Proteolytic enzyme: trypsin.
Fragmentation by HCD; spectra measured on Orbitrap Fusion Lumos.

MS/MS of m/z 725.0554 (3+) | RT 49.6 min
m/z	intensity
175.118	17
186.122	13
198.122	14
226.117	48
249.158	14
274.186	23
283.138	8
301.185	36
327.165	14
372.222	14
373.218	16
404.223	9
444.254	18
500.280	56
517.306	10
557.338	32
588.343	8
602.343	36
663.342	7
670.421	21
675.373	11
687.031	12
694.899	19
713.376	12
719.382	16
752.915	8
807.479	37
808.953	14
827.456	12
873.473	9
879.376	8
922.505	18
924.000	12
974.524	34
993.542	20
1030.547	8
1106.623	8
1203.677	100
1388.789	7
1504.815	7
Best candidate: PQTTELDGKPLADHLLAPTR
Assignment confidence: 99%
Close rivals: none
Mods: none
Chemical formula: C95H157N27O31
Calculated mass: 2172.1539 Da
Precursor error: -4.4 ppm
Explained intensity: 66%
Backbone bonds with an ion: 15 of 19
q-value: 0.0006
Neutral mass: 2172.144 Da
Ion assignments: {"175.118": "y1", "186.122": "int. GK", "198.122": "a2", "226.117": "b2", "327.165": "b3", "373.218": "y3", "444.254": "y4", "557.338": "y5", "602.343": "y11^2", "670.421": "y6", "694.899": "y13^2", "719.382": "precursor-17^3", "807.479": "y7", "808.953": "y15^2", "873.473": "y16^2", "922.505": "y8", "924.000": "y17^2", "974.524": "y18^2", "993.542": "y9", "1106.623": "y10", "1203.677": "y11", "1388.789": "y13"}